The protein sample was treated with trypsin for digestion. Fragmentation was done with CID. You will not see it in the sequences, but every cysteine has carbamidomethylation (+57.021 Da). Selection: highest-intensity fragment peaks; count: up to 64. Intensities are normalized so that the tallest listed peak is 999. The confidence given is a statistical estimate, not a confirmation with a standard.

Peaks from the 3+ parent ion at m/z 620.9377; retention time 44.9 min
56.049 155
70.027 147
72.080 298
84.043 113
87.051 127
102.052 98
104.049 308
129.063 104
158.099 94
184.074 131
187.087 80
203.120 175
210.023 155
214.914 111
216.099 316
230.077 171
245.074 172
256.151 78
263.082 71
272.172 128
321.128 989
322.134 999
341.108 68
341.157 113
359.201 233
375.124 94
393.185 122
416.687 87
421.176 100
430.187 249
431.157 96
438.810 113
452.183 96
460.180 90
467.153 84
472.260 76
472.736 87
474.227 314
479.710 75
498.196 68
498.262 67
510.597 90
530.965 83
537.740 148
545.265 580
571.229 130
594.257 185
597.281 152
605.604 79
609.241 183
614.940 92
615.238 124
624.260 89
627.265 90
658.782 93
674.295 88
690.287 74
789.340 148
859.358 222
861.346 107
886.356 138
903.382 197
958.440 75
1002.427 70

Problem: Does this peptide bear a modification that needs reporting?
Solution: No modification to report.

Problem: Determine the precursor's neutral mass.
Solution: 1859.791 Da, calculated as (m/z − 1.00728) × 3.

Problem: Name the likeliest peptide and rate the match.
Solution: AGMTHVMMVNDEADSPR
Est. probability: 99%

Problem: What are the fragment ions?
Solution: imm V = 72.080; imm E-H2O = 84.043; b2 = 129.063; y2 = 272.172; y3 = 359.201; b8-H2O(2+) = 421.176; b8(2+) = 430.187; y4 = 474.227; b9(2+) = 479.710; y5 = 545.265; b11(2+) = 594.257; b6 = 597.281; prec-H2O(3+) = 614.940; y11-NH3(2+) = 624.260; b12(2+) = 658.782; y7 = 789.340; b8 = 859.358; y8-NH3 = 886.356; y8 = 903.382; b9 = 958.440